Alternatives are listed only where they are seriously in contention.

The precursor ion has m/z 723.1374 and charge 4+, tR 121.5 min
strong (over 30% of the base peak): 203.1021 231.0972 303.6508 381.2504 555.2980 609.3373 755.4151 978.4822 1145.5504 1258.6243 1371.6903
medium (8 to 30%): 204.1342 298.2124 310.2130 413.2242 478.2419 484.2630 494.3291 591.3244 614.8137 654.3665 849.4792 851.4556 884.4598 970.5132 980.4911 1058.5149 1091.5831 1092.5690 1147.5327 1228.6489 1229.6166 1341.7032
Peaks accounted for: 413.2242 y3, 484.2630 y4, 555.2980 y5, 654.3665 y6, 755.4151 y7, 884.4598 y8, 1058.5149 y10, 1145.5504 y11, 1258.6243 y12, 609.3373 b6, 851.4556 b8, 980.4911 b9, 478.2419 b5-H2O, 591.3244 b6-H2O, 203.1021 int ET-CO, 231.0972 int ET, 298.2124 int LAL, 310.2130 int PVL, 381.2504 int PVLA, 494.3291 int PVLAL
Rank 1: HGTISLIEEGTPVLALISSSETVAAHTR
Probability: 0.90
Alternatives: -
Molecular formula: C125H209N35O43; Calculated monoisotopic mass: 2888.5244 Da; Mass error: -1.3 ppm; Matched intensity: 70%; Backbone bonds with an ion: 12 of 27; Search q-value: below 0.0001; Protein: Glutamine--fructose-6-phosphate aminotransferase [isomerizing] (glmS, Q8DTY0)

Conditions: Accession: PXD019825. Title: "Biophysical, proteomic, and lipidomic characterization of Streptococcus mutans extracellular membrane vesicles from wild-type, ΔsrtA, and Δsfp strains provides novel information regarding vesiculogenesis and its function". Taxonomy: Streptococcus mutans serotype C. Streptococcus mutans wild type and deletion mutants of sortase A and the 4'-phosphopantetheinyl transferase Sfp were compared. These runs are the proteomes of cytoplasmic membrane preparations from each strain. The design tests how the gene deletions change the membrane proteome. Bligh and Dyer protein extraction, trypsin/Lys-C digestion, nanoLC on C18 with a 260 min gradient, Q Exactive HF Orbitrap, label-free, data-dependent acquisition. Experimental condition: material: cytoplasmic membrane; medium: Terleckyj defined medium; genotype: sfp deletion. Digestion protease: trypsin. These spectra were measured on Q Exactive HF.